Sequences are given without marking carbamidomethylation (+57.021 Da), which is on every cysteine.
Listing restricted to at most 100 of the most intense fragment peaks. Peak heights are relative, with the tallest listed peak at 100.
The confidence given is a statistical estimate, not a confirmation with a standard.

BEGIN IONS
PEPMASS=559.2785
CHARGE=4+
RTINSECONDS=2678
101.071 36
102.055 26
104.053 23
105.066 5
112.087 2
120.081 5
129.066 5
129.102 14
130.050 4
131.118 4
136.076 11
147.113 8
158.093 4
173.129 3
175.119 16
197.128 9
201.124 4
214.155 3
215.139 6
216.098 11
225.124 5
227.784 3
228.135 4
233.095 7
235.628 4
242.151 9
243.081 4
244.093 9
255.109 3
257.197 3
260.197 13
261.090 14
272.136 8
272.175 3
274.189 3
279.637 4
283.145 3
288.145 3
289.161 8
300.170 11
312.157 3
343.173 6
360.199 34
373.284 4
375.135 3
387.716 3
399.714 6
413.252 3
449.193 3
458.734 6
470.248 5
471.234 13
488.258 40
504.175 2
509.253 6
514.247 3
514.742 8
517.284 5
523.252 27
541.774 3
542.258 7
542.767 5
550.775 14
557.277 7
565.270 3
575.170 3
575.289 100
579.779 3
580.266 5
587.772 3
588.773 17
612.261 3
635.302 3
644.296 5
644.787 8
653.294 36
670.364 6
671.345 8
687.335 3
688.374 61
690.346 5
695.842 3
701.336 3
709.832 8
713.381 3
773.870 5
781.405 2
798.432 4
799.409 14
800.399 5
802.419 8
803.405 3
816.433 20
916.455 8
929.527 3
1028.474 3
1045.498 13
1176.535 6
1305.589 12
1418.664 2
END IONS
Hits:
- KKMEGDLNEMEIQLSQANR - very high, 99%
Elemental formula: C91H156N28O33S2
Bond coverage: 14 of 18
Neutral mass: 2233.085 Da
Order not shown by the fragments: M3-E4, G5-L7
Peak labels: 575.289 = y5, 688.374 = y6, 488.258 = y4, 653.294 = b11^2+, 101.071 = Q immonium, 360.199 = y3, 523.252 = b9^2+, 102.055 = E immonium, 104.053 = M immonium, 816.433 = y7, 588.773 = b10^2+, 175.119 = y1, 261.090 = internal-ME, 129.102 = b2^2+, 799.409 = y7-17, 1045.498 = b9, 471.234 = y4-17, 1305.589 = b11, 216.098 = internal-SQ, 242.151 = internal-IQ, 244.093 = internal-NE, 709.832 = b12^2+, 272.136 = y2-17, 289.161 = y2, 916.455 = b8, 671.345 = y6-17, 802.419 = b7, 514.742 = b9-17^2+, 644.787 = b11-17^2+, 233.095 = internal-ME-28, 557.277 = b5-17, 1176.535 = b10, 399.714 = y7-18^2+, 343.173 = y3-17, 670.364 = y6-18, 458.734 = b8^2+, 470.248 = y4-18, 517.284 = b4, 773.870 = b13^2+, 201.124 = internal-LS, 158.093 = y1-17, 228.135 = internal-LN, 243.081 = internal-ME-18, 279.637 = y5-17^2+, 1028.474 = b9-17, 375.135 = internal-NEM, 514.247 = b9-18^2+, 173.129 = internal-LS-28, 288.145 = y5^2+, 214.155 = internal-IQ-28, 257.197 = b2, 687.335 = b18^3+, 112.087 = R-17 immonium, 1418.664 = b12, 504.175 = internal-NEME

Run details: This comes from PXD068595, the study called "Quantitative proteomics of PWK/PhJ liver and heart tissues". Derived from Mus musculus. Sample conditions: strain: PWK/PhJ; material: heart. The sample was digested using trypsin. Instrument: Orbitrap Exploris 480, HCD.